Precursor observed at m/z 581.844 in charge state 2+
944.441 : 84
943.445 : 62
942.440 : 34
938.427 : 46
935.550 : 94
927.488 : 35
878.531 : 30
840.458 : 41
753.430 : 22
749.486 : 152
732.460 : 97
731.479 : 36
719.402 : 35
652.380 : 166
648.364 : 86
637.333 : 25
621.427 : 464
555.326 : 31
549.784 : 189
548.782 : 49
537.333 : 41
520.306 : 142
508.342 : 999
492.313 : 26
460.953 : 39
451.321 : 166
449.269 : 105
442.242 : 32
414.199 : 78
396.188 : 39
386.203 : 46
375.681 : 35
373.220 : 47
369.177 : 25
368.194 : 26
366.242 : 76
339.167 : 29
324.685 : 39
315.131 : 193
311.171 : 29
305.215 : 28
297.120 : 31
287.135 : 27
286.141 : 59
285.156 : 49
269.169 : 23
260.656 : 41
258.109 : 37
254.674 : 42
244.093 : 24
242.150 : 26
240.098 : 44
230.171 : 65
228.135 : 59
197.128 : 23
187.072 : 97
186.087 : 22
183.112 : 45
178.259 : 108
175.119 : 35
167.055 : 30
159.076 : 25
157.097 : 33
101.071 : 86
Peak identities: y1 +K[TMTpro] at 451.321, y2 +G at 508.342, y3 +L at 621.427, y4 +Q at 749.486, y5 +E at 878.531, y6 +G at 935.550, b3 +GAV at 228.135, b4 +G at 285.156, b5 +E at 414.199, y4-H2O at 731.479, y4-NH3 at 732.460, b5-H2O at 396.188, b7-H2O at 637.333, a2 at 101.071, a5 at 386.203, internal VG at 157.097, internal GE-CO at 159.076, internal GE at 187.072, internal EQ-H2O at 240.098, internal QL at 242.150, internal EQ at 258.109, internal VGE at 286.141, internal GEQ-H2O at 297.120, internal GEQ at 315.131, tag ion at 305.215
Best hit: GAVGEQLGK[TMTpro]
Conf.: firm
Theoretical neutral mass: 1161.6678 Da; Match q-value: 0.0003; From protein: Tripartite motif-containing protein 72 (Trim72, Q1XH17); Protein's organism: Mus musculus

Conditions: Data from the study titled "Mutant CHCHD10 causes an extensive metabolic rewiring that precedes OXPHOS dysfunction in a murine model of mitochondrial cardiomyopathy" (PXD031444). organism=Mus musculus. Proteins were digested with trypsin. How were the spectra acquired? On Orbitrap Fusion Lumos, using HCD.